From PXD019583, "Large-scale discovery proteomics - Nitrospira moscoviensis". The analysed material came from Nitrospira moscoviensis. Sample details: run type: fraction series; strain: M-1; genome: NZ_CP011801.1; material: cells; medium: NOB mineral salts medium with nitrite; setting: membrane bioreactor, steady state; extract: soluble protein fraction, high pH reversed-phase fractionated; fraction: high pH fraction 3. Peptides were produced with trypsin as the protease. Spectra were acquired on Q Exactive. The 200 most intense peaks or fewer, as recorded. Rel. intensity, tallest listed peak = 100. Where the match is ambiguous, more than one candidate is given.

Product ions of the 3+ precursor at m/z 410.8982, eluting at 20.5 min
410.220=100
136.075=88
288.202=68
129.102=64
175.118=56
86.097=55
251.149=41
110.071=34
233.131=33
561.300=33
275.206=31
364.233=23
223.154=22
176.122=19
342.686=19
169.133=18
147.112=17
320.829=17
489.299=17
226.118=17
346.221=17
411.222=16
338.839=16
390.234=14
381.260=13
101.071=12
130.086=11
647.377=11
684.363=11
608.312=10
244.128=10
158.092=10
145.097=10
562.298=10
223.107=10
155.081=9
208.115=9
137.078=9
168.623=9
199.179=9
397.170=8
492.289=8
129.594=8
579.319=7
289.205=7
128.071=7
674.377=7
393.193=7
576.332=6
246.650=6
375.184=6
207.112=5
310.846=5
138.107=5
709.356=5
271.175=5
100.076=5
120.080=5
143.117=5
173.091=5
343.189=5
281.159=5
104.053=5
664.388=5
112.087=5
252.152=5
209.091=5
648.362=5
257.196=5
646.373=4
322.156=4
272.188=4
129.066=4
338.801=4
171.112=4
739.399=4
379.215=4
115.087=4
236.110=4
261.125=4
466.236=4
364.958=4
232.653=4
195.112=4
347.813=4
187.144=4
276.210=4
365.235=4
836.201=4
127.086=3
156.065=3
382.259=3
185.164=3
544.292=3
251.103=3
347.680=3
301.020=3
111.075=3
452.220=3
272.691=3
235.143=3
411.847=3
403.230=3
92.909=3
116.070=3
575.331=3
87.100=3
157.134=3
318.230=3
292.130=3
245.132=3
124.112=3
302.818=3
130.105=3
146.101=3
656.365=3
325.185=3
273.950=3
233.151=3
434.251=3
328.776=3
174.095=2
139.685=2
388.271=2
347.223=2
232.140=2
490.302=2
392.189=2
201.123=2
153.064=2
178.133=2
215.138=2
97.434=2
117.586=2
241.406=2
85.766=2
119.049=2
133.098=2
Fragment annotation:
- 147.11: y1 +K
- 275.21: y2 +K
- 138.11: y2²⁺
- 390.23: y3 +D
- 489.30: y4 +V
- 739.40: y6 +SY
- 251.15: b2 +HL
- 364.23: b3 +I
- 492.29: b4 +Q
- 246.65: b4²⁺
- 579.32: b5 +S
- 129.10: y1-H2O
- 130.09: y1-NH3
- 257.20: y2-H2O
- 129.59: y2-NH3²⁺
- 346.22: b3-H2O
- 281.16: b5-H2O²⁺
- 223.15: a2
- 86.10: Imm-L/I
- 101.07: Imm-Q
- 110.07: Imm-H
- 136.08: Imm-Y
- 87.10: Imm-L/I 13C
- 111.08: Imm-H 13C
- 130.11: y1-H2O 13C
- 137.08: Imm-Y 13C
- 252.15: b2 13C
- 276.21: y2 13C
- 347.22: b3-H2O 13C
- 365.24: b3 13C
- 490.30: y4 13C
Candidate sequences: {"HLIQSYVDKK": 0.99}
Precursor mass error: -3.3 ppm
Share of listed intensity explained: 38%
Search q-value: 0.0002
Source protein: Pup--protein ligase (pafA, A0A0K2GG80)
Protein positions: 331-340